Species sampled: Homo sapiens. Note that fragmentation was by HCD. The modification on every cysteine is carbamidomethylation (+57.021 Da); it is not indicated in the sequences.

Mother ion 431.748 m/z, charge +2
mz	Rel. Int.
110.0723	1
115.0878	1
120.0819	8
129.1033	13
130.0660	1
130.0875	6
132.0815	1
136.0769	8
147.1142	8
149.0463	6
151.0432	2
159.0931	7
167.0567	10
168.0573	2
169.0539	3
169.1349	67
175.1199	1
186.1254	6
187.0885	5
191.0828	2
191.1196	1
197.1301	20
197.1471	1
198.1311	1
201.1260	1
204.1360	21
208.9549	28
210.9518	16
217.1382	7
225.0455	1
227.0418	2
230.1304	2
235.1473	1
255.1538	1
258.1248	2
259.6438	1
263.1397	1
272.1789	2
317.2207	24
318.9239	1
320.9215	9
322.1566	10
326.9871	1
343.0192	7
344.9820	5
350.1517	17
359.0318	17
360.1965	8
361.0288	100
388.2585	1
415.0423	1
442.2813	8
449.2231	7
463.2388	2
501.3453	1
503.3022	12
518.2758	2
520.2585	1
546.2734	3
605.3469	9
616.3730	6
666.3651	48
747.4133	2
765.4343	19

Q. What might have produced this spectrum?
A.
#1 PVYWLGK (very high)

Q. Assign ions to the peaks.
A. 147.11 = y1, 204.14 = y2, 317.22 = y3, 503.30 = y4, 666.37 = y5, 765.43 = y6, 197.13 = b2, 360.20 = b3, 546.27 = b4, 129.10 = y1-H2O, 130.09 = y1-NH3, 186.13 = y2-H2O, 169.13 = a2, 235.15 = internal-VY-CO, 263.14 = internal-VY, 322.16 = internal-YW-CO, 350.15 = internal-YW, 449.22 = internal-VYW, 463.24 = internal-YWL, 520.26 = internal-YWLG, 136.08 = imm Y, 159.09 = imm W, 198.13 = b2 M+1

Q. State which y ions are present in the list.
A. y1, y2, y3, y4, y5 and y6.

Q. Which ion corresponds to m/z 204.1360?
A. What appears at m/z 204.1360 is y2, namely the last 2 residues (GK), charge 1+.

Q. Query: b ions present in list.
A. b2, b3 and b4.